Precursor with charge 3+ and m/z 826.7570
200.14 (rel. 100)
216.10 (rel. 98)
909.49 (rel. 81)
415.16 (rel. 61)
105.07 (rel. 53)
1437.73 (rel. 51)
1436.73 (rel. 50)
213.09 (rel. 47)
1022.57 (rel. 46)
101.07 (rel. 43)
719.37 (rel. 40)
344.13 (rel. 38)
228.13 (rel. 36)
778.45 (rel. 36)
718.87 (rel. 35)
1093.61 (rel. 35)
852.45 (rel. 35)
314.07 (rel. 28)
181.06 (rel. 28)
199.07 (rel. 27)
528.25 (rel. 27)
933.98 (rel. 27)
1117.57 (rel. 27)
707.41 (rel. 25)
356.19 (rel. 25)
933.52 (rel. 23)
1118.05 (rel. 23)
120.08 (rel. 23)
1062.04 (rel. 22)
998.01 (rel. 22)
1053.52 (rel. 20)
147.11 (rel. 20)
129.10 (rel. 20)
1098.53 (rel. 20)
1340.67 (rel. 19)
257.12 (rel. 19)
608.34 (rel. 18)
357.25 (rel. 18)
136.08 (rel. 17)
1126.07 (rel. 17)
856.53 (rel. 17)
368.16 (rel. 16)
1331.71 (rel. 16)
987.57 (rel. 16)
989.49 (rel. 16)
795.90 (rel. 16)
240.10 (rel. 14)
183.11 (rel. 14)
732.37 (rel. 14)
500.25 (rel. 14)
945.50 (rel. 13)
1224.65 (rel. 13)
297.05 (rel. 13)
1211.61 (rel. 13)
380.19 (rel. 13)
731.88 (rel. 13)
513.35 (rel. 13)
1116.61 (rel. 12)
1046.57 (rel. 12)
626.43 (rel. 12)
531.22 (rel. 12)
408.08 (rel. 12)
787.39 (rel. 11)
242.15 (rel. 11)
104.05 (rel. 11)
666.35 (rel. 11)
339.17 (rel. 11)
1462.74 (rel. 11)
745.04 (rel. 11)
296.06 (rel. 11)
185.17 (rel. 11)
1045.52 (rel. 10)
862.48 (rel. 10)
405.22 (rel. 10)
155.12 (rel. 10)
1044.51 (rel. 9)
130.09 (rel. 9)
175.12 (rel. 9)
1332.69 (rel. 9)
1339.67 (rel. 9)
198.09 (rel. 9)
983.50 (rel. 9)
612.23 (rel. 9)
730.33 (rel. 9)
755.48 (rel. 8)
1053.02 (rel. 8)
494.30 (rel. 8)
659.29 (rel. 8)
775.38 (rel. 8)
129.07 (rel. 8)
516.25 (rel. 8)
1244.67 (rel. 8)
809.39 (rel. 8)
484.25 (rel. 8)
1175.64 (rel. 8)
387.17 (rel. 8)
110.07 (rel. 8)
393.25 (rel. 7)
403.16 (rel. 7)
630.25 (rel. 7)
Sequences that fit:
* NLQQQYLQMSQEMTELRPLK (99%)
Mods: none
Calculated mass: 2477.2407 Da
Mass error: +3.4 ppm
Share of listed intensity explained: 35%
Backbone bonds with an ion: 17 of 19
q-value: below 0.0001
Source protein: Golgb1 protein (Golgb1, B2RWW2)
Taxon: Mus musculus
Precursor neutral mass: 2477.249 Da
Residues whose order the peaks leave open: N1-L2, P18-L19
Explained peaks:
101.07 immonium Q
104.05 immonium M
129.10 y1-H2O
130.09 y1-NH3
136.08 immonium Y
147.11 y1
200.14 a2
228.13 b2
339.17 b3-NH3
356.19 b3
357.25 y3
405.22 int QYL
484.25 b4
513.35 y4
626.43 y5
666.35 y11²⁺
731.88 y12²⁺
732.37 y12²⁺ 13C
755.48 y6
775.38 b6
787.39 y13-NH3²⁺
795.90 y13²⁺
852.45 y14²⁺
856.53 y7
933.98 y15²⁺
987.57 y8
989.49 y16-NH3²⁺
998.01 y16²⁺
1053.02 y17-H2O²⁺
1053.52 y17-NH3²⁺
1062.04 y17²⁺
1116.61 y9
1117.57 y18-NH3²⁺
1126.07 y18²⁺
1244.67 y10
1331.71 y11
1462.74 y12
Another precursor seems to contribute: SQPDMAIMAVNTFVK, charge 2, m/z 826.42; its peaks: b2 216.10, y3 393.25, y4 494.30, y5 608.34, y6 707.41, y7 778.45, y8 909.49, y9 1022.57, y10 1093.61, y11 1224.65, y12 1339.67, y13 1436.73

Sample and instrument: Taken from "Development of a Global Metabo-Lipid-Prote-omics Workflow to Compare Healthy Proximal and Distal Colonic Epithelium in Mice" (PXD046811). The sample was obtained from Mus musculus. Enzyme: trypsin. Fragment spectra were generated by HCD and measured on Q Exactive HF-X.